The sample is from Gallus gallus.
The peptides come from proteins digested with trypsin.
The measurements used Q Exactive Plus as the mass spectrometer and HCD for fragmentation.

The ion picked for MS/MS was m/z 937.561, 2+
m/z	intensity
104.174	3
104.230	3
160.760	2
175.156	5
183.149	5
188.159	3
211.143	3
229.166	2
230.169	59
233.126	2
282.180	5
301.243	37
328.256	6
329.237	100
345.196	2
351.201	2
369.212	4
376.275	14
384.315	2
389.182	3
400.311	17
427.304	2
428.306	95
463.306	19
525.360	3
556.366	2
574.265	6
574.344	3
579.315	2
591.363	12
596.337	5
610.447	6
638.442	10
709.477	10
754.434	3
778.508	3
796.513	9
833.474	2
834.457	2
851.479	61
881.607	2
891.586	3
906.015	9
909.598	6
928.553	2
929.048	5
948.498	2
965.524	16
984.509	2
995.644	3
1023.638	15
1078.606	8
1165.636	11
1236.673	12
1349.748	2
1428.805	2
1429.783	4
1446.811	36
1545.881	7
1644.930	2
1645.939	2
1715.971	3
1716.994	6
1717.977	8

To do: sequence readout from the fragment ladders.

A precursor at m/z 937.561 with charge 2+ means a neutral mass of 1873.107 Da.

The y ions, taken from the C-terminus, build up from water plus a proton (19.018):
y1 376.275: +357.257 = K(+229.16)
y2 463.306: +87.031 = S
y3 591.363: +128.057 = Q
y4 754.434: +163.071 = Y
y5 851.479: +97.045 = P
y6 965.524: +114.045 = N
y7 1078.606: +113.082 = L/I
y8 1165.636: +87.030 = S
y9 1236.673: +71.037 = A
y10 1349.748: +113.075 = L/I
y11 1446.811: +97.063 = P
y12 1545.881: +99.070 = V
MH+ minus the last y ion: 328.23 = V with the terminal +229.16

From a start of one proton (1.007), the b ions read from the N-terminal end:
b1 329.237: +328.230 = V with the terminal +229.16
b2 428.306: +99.069 = V
b3 525.360: +97.054 = P
b4 638.442: +113.082 = L/I
b5 709.477: +71.035 = A
b6 796.513: +87.036 = S
b7 909.598: +113.085 = L/I
b8 1023.638: +114.040 = N

The matched peptide reads [+229.1629]-VVPIASLNPYQSK[+229.1629] and has a calculated mass of 1873.108 Da. The ladders do not distinguish L from I.

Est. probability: 0.99
Interpreted peaks: internal PI-CO 183.149; internal PI 211.143; whole tag 230.169; internal PIA 282.180; a(1)+ 301.243; b(1)+ 329.237; internal PIAS 369.212; y(1)+ 376.275; internal PYQ 389.182; a(2)+ 400.311; b(2)+ 428.306; y(2)+ 463.306; b(3)+ 525.360; y(3)-NH3+ 574.344; y(3)+ 591.363; internal PIASLN 596.337; a(4)+ 610.447; b(4)+ 638.442; b(5)+ 709.477; y(4)+ 754.434; b(6)-H2O+ 778.508; b(6)+ 796.513; y(5)-H2O+ 833.474; y(5)-NH3+ 834.457; y(5)+ 851.479; b(7)-H2O+ 891.586; b(7)+ 909.598; parent-H2O++ 928.553; parent-NH3++ 929.048; y(6)-NH3+ 948.498; y(6)+ 965.524; a(8)+ 995.644; b(8)+ 1023.638; y(7)+ 1078.606; y(8)+ 1165.636; y(9)+ 1236.673; y(10)+ 1349.748; y(11)-H2O+ 1428.805; y(11)-NH3+ 1429.783; y(11)+ 1446.811; y(12)+ 1545.881